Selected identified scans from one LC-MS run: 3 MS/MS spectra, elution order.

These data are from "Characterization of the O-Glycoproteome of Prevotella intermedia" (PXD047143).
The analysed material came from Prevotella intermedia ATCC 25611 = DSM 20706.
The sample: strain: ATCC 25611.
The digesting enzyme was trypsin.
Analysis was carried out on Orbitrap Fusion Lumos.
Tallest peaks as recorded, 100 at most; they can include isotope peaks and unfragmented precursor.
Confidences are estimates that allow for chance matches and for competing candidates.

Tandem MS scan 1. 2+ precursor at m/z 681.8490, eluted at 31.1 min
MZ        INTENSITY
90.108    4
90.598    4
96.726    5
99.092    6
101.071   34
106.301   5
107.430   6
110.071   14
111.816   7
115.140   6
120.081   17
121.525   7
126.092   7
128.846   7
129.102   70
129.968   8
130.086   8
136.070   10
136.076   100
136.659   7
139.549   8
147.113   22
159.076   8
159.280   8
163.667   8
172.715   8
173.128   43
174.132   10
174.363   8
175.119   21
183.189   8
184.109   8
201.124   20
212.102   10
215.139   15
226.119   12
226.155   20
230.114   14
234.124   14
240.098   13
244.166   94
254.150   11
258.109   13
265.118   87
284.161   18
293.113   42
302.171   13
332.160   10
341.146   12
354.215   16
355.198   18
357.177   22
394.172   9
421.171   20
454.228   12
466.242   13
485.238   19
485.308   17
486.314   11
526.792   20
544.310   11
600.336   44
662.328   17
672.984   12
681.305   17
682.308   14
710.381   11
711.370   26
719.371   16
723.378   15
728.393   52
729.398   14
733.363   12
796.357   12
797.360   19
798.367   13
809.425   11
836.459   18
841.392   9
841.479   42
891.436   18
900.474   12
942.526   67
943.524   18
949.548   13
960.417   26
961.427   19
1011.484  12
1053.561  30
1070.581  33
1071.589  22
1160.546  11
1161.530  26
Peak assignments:
y(1) 147.113
y(2) 244.166
y(4) 485.308
y(5) 600.336
y(6) 728.393
y(7) 841.479
y(8) 942.526
y(9) 1070.581
b(2) 293.113
b(3) 421.171
y(1)-H2O 129.102
y(1)-NH3 130.086
y(2)-H2O 226.155
y(3)-H2O 354.215
y(3)-NH3 355.198
y(6)-H2O 710.381
y(6)-NH3 711.370
y(9)-NH3 1053.561
y(9)-H2O 2+ 526.792
a(2) 265.118
int(QT-H2O) 212.102
int(TL) 215.139
int(QP) 226.119
int(QT) 230.114
int(EQ-H2O) 240.098
int(EQ) 258.109
int(LQD) 357.177
int(DLQP) 454.228
int(QDLQ) 485.238
immonium Q 101.071
immonium Y 136.076
y(4) 13C 486.314
y(6) 13C 729.398
y(8) 13C 943.524
y(9) 13C 1071.589
Candidate peptides: {"YEQTLQDLQPK": "99%"}
Modifications: none
Calculated monoisotopic mass: 1361.6827 Da
Intensity explained: 60%
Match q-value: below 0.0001

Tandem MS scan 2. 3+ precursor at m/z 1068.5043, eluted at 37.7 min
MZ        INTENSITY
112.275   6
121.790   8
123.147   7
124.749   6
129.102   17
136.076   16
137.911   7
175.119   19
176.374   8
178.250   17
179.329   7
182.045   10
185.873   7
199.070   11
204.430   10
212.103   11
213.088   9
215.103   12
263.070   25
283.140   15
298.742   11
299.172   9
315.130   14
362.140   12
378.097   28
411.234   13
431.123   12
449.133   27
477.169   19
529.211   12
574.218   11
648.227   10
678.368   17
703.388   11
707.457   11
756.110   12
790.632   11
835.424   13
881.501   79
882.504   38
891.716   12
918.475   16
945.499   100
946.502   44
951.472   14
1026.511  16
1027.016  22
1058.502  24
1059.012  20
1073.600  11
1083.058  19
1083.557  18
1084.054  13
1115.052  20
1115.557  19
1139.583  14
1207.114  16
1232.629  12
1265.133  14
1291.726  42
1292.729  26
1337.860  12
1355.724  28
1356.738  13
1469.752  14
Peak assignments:
y(1) 175.119
y(7) 945.499
y(8) 1073.600
y(11) 1355.724
y(11) 2+ 678.368
y(12) 1469.752
y(14) 2+ 835.424
y(18) 2+ 1058.502
y(19) 2+ 1115.052
y(21) 2+ 1207.114
b(2) 215.103
b(3) 362.140
b(4) 477.169
y(7)-CH4SO 881.501
y(11)-CH4SO 1291.726
y(18)-CH4SO 2+ 1026.511
y(19)-CH4SO 2+ 1083.058
int(PNA) 283.140
int(NAL) 299.172
int(AEN) 315.130
int(DM[Oxidation]D) 378.097
int(PNAK) 411.234
int(DM[Oxidation]DA) 449.133
immonium Y 136.076
y(7)-CH4SO 13C 882.504
y(7) 13C 946.502
y(18)-CH4SO 2+ 13C 1027.016
y(18) 2+ 13C 1059.012
y(19)-CH4SO 2+ 13C 1083.557
y(19)-CH4SO 2+ 13C2 1084.054
y(19) 2+ 13C 1115.557
y(11)-CH4SO 13C 1292.729
y(11) 13C 1356.738
Candidate peptides: {"VDM[Oxidation]DAENALLTDTEAENPNAKPHIM[Oxidation]YLR": "90%"}
Modifications: oxidation on M3 and oxidation on M25
Calculated monoisotopic mass: 3202.4911 Da
Intensity explained: 69%
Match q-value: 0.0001

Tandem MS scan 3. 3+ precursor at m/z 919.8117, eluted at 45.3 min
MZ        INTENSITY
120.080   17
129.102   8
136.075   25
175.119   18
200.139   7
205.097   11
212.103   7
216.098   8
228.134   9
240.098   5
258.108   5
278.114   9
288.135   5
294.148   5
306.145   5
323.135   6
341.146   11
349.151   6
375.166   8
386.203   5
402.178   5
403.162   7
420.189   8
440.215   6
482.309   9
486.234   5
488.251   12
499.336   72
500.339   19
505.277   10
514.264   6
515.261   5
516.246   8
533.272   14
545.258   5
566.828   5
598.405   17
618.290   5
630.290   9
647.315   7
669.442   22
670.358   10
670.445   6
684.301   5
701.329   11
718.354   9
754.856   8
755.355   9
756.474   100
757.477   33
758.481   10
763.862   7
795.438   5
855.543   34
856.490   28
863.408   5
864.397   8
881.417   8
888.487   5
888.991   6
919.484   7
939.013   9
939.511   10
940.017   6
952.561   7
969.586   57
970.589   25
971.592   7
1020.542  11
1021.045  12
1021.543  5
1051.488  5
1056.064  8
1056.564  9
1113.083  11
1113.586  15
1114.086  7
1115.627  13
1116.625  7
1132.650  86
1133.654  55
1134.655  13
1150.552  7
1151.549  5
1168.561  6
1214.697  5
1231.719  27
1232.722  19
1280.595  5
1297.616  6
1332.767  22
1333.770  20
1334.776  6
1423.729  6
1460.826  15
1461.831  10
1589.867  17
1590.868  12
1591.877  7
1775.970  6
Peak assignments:
y(1) 175.119
y(4) 499.336
y(5) 598.405
y(6) 669.442
y(7) 756.474
y(8) 855.543
y(9) 969.586
y(10) 1132.650
y(10) 2+ 566.828
y(11) 1231.719
y(12) 1332.767
y(13) 1460.826
y(14) 1589.867
y(14) 2+ 795.438
y(16) 1775.970
y(16) 2+ 888.487
y(17) 2+ 939.013
y(18) 2+ 1020.542
y(19) 2+ 1056.064
y(20) 2+ 1113.083
b(2) 205.097
b(3) 306.145
b(4) 420.189
b(5) 533.272
b(6) 647.315
b(7) 718.354
b(8) 881.417
b(11) 1168.561
b(12) 1297.616
y(4)-NH3 482.309
y(9)-NH3 952.561
y(10)-NH3 1115.627
y(11)-NH3 1214.697
b(3)-H2O 288.135
b(4)-H2O 402.178
b(4)-NH3 403.162
b(5)-NH3 516.246
b(6)-NH3 630.290
b(7)-NH3 701.329
b(8)-H2O 863.408
b(8)-NH3 864.397
b(10)-H2O 1051.488
b(11)-H2O 1150.552
a(5) 505.277
int(NL-CO) 200.139
int(TN) 216.098
int(NL) 228.134
int(EQ-H2O) 240.098
int(EQ) 258.108
int(YN) 278.114
int(NAY) 349.151
int(GTNL) 386.203
immonium F 120.080
immonium Y 136.075
y(4) 13C 500.339
y(6) 13C 670.445
y(7) 13C 757.477
y(7) 13C2 758.481
y(16) 2+ 13C 888.991
y(17) 2+ 13C 939.511
y(17) 2+ 13C2 940.017
y(9) 13C 970.589
y(9) 13C2 971.592
y(18) 2+ 13C 1021.045
y(18) 2+ 13C2 1021.543
y(19) 2+ 13C 1056.564
y(20) 2+ 13C 1113.586
y(20) 2+ 13C2 1114.086
y(10)-NH3 13C 1116.625
y(10) 13C 1133.654
y(10) 13C2 1134.655
b(11)-H2O 13C 1151.549
y(11) 13C 1232.722
y(12) 13C 1333.770
y(12) 13C2 1334.776
y(13) 13C 1461.831
y(14) 13C 1590.868
y(14) 13C2 1591.877
Candidate peptides: {"FGTNLNAYTSVEQTVYNVSAVPVKR": "99%"}
Modifications: none
Calculated monoisotopic mass: 2756.4133 Da
Intensity explained: 87%
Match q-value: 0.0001